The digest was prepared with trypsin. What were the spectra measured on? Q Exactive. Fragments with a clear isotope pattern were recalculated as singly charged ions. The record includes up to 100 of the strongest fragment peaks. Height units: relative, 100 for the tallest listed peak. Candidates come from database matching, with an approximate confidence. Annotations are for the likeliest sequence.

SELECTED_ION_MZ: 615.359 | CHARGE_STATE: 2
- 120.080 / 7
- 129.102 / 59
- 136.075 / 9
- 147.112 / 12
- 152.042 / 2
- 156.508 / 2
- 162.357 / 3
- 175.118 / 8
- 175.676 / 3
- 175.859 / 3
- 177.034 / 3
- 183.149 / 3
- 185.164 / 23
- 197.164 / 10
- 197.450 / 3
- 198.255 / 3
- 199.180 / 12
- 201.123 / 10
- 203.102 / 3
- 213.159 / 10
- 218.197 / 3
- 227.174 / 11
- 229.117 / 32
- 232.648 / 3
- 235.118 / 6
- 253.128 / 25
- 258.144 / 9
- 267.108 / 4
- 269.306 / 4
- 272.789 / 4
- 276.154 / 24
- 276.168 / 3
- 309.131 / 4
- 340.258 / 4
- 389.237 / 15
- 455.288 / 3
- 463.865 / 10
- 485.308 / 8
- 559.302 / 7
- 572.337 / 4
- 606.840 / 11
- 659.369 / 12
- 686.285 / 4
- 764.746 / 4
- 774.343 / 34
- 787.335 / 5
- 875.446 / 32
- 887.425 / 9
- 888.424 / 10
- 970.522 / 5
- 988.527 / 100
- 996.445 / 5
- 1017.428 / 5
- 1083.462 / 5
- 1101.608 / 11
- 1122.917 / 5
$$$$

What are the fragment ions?
129.10 -> y(1)-H2O; 147.11 -> y(1); 485.31 -> y(4); 572.34 -> y(5); 606.84 -> parent-NH3^2; 659.37 -> y(6); 875.45 -> y(8); 970.52 -> b(9); 988.53 -> y(9); 1101.61 -> y(10)

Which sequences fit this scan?
KILTDSSPQLK
Est. probability: 99%